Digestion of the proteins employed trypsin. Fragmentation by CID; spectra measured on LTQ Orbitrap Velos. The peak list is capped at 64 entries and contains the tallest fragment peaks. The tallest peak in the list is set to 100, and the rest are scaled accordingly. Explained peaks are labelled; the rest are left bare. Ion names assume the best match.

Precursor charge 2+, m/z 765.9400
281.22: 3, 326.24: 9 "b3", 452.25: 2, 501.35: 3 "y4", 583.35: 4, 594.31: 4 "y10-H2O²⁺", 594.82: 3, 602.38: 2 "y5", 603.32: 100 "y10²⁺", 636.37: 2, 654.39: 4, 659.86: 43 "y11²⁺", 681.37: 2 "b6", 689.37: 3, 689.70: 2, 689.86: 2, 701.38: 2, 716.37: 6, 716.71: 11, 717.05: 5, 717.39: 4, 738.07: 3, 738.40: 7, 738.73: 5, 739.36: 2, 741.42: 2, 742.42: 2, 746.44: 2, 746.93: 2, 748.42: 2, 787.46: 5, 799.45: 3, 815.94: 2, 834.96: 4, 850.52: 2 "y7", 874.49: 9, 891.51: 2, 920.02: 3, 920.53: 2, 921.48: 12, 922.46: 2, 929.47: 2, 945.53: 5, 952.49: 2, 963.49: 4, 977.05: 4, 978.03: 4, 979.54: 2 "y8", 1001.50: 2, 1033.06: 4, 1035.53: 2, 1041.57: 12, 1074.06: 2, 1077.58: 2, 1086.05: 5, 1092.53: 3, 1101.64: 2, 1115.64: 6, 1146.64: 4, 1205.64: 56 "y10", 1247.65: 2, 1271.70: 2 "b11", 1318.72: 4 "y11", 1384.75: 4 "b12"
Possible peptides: {"VLLPEETFTQIIK": "99%"}
PTMs: none; Chemical formula: C72H119N15O21; Matched intensity: 55%; Bonds covered: 8 of 12; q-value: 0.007; Termini: one end was not made by the enzyme; Order taken from the database: V1-L2, P4-E5, T7-F8, Q10-I11